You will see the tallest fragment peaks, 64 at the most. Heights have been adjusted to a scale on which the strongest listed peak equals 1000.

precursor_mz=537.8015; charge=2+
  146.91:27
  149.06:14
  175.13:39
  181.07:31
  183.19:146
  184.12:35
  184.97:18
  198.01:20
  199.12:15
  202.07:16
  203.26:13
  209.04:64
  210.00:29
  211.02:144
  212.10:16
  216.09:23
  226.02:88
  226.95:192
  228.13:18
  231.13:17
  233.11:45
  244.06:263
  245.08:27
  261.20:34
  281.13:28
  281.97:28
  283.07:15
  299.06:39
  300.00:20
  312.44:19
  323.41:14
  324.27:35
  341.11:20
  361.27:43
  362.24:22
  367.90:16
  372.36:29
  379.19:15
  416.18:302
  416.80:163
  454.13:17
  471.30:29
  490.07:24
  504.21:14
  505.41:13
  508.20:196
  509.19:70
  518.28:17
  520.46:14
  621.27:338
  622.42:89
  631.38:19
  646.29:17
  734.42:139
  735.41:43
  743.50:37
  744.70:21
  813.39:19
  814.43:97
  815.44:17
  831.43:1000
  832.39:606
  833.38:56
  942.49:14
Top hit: DQPLLFSVR, probability 99%
Chemical formula: C49H79N13O14 | Monoisotopic mass: 1073.5869 Da | Mass error: +1.4 ppm | Share of listed intensity explained: 71% | Cleavages seen: 6 of 8 | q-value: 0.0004 | Organism: Filifactor alocis | Measured neutral mass: 1073.588 Da
Fragment assignments: {"175.13": "y1", "216.09": "a2", "226.02": "b2-H2O", "226.95": "b2-NH3", "244.06": "b2", "324.27": "b3-NH3", "341.11": "b3", "361.27": "y3", "416.18": "y7^2", "508.20": "y4", "509.19": "y4 iso1", "621.27": "y5", "622.42": "y5 iso1", "734.42": "y6", "735.41": "y6 iso1", "814.43": "y7-NH3", "815.44": "y7-NH3 iso1", "831.43": "y7", "832.39": "y7 iso1"}

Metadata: Sample: Filifactor alocis. The study compares the whole proteomes of a Filifactor alocis reference strain and nine clinical oral isolates by label-free quantification, in triplicate cultures per strain. Strains carrying the RTX toxin gene ftxA are compared with strains lacking it. Sample details: material: cells; medium: fastidious anaerobe agar; time: 3 days; extract: tryptic digest (PreOmics iST). enzyme=trypsin. Run on Orbitrap Fusion, fragmented with HCD. Low-resolution MS/MS; allow 0.5 m/z on fragment masses.